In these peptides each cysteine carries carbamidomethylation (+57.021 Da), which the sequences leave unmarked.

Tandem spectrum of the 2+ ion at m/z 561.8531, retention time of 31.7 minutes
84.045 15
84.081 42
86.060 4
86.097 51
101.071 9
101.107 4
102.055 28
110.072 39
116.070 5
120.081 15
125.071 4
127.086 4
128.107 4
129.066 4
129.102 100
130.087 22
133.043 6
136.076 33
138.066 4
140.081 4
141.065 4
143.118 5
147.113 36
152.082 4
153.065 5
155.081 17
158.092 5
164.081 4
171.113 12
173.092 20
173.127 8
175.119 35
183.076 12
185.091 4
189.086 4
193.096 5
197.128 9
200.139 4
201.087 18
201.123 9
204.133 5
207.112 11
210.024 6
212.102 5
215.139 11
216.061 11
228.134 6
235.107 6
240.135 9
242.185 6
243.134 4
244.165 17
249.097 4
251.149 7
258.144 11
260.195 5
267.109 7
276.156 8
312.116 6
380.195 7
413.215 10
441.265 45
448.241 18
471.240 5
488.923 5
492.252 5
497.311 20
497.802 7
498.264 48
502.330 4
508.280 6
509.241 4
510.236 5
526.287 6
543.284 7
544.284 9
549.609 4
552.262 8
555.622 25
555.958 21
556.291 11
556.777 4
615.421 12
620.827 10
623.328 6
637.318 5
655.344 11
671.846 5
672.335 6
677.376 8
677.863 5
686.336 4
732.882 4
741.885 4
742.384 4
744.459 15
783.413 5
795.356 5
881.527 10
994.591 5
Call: KLHELIITR 99%
Mods: none
Formula: C51H91N15O13
Theoretical neutral mass: 1121.6921 Da
Precursor error: -0.4 ppm
Explained intensity: 28%
Protein match: Calpain-1 catalytic subunit (Capn1, O35350)
Position in protein: 653-661
Organism: Mus musculus
Precursor neutral mass: 1121.692 Da
Explained peaks:
- 175.119: y1+
- 502.330: y4+
- 615.421: y5+
- 744.459: y6+
- 881.527: y7+
- 441.265: y7++
- 994.591: y8+
- 497.802: y8++
- 242.185: b2+
- 508.280: b4+
- 158.092: y1-NH3+
- 101.107: a1+
- 84.045: immonium E-H2O
- 84.081: immonium K-NH3
- 86.097: immonium L/I
- 102.055: immonium E
- 110.072: immonium H

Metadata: The sample comes from Mus musculus. The study asks whether glycolipid- and galectin-driven (GL-Lect) endocytosis operates in mouse intestinal enterocytes. Galectins in jejunum enterocyte lysates were enriched with lactose beads and identified by MS. His-tagged galectin-3 bound to jejunum (versus PBS alone) was pulled down with Ni-NTA to identify its binding partners. Sample conditions: strain: C57BL/6; material: jejunum enterocytes. Enzyme used for proteolysis: trypsin. The data were collected using HCD fragmentation.